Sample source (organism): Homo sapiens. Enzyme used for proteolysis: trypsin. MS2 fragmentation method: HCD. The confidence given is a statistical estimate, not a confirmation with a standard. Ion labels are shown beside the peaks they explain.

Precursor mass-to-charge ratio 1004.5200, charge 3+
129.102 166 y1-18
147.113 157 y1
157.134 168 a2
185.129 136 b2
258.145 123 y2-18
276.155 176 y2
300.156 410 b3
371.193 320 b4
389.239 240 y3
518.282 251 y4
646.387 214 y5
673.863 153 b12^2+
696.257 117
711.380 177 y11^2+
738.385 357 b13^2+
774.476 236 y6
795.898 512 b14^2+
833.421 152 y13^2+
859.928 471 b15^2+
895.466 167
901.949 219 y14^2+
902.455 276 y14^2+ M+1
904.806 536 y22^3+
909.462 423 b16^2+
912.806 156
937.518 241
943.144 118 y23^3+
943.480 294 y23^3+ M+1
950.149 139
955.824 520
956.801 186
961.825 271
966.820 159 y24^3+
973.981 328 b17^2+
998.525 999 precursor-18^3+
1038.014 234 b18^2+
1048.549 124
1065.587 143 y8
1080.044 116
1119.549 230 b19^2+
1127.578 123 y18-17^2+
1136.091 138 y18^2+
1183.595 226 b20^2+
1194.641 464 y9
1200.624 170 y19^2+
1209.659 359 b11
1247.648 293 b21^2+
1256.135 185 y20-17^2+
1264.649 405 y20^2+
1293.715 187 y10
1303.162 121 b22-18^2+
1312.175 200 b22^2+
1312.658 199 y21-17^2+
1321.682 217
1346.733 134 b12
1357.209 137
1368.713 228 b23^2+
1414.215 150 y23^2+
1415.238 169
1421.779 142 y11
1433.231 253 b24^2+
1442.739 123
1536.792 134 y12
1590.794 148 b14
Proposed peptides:
1. LADALQELRAQHEDQVEQYKKELEK (secure)
Modifications: none
Chemical formula: C130H211N37O45
Intensity explained: 82%
Bond coverage: 21 of 24
Source protein: Prelamin-A/C (LMNA, P02545)
Observed mass: 3010.538 Da